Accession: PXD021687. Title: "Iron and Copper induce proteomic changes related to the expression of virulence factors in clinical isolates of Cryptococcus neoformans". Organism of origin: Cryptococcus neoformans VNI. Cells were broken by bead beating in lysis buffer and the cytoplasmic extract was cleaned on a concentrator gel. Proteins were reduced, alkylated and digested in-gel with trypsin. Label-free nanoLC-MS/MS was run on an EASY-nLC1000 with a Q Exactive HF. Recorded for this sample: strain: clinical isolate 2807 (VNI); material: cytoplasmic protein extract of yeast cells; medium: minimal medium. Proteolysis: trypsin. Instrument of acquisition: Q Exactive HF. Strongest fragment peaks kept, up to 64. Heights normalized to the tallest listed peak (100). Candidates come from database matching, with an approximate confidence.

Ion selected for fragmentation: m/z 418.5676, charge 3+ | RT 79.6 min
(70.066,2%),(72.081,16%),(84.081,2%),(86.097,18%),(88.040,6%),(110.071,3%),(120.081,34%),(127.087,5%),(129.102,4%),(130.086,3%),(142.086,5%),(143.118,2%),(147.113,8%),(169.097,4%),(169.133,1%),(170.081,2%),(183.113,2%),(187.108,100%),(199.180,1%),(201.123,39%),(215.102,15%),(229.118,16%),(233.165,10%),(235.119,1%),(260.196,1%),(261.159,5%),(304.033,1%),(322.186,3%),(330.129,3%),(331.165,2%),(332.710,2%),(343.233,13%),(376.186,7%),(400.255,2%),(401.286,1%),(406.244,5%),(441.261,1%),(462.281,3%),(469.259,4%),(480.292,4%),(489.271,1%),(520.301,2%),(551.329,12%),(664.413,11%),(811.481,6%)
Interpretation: DVDLFLAHPVK
Match probability: 99%
Runners-up: none
PTMs: none | Molecular formula: C59H92N14O16 | Calculated monoisotopic mass: 1252.6816 Da | Error: -0.5 ppm | Intensity explained: 91% | Bond coverage: 8 of 10 | Neutral mass: 1252.681 Da | Stretches of unproven order: D1-V2, P9-V10
Fragment ions: 70.066 immonium P, 72.081 immonium V, 84.081 immonium K-NH3, 86.097 immonium L/I, 88.040 a(1), 110.071 immonium H, 120.081 immonium F, 129.102 y(1)-H2O, 130.086 y(1)-NH3, 147.113 y(1), 187.108 a(2), 201.123 int. DL-CO, 215.102 b(2), 229.118 int. DL, 233.165 int. LF-CO, 235.119 int. HP, 261.159 int. LF, 322.186 int. LAH, 330.129 b(3), 332.710 y(6)++, 343.233 y(3), 376.186 int. DLF, 406.244 y(7)++, 462.281 y(4)-H2O, 480.292 y(4), 489.271 int. DLFL, 520.301 y(9)++, 551.329 y(5), 664.413 y(6), 811.481 y(7)